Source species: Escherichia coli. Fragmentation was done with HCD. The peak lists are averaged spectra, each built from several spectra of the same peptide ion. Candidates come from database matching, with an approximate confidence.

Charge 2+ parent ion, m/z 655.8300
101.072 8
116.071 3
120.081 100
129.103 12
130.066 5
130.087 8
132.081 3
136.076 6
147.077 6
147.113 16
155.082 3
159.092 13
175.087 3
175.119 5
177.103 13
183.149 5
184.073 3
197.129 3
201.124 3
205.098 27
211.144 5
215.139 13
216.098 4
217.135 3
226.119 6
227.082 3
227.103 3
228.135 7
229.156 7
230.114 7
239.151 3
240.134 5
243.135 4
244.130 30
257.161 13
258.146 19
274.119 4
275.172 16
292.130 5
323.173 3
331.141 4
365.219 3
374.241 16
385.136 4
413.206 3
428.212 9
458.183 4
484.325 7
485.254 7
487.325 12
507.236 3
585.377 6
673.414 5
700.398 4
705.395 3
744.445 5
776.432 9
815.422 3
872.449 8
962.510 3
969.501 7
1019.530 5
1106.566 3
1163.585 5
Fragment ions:
ion	m/z
y1 +K	147.113
y2 +Q	275.172
y3 +V	374.241
y4 +L	487.325
y6 +AW	744.445
y7 +W[Dioxidation]	962.510
y8 +G	1019.530
y9 +S	1106.566
y10 +G	1163.585
b2 +FG	205.098
b3 +S	292.130
y1-H2O	129.103
y1-NH3	130.087
y2-H2O	257.161
y2-NH3	258.146
b3-H2O	274.119
b4-H2O	331.141
a2	177.103
int. VQ	228.135
Q immonium	101.072
F immonium	120.081
W immonium	159.092
Plausible peptides:
* FGSGW[Dioxidation]AWLVQK [0.60]
* FGSGWAW[Dioxidation]LVQK [0.40]
Positional isomers that this scan does not fully resolve.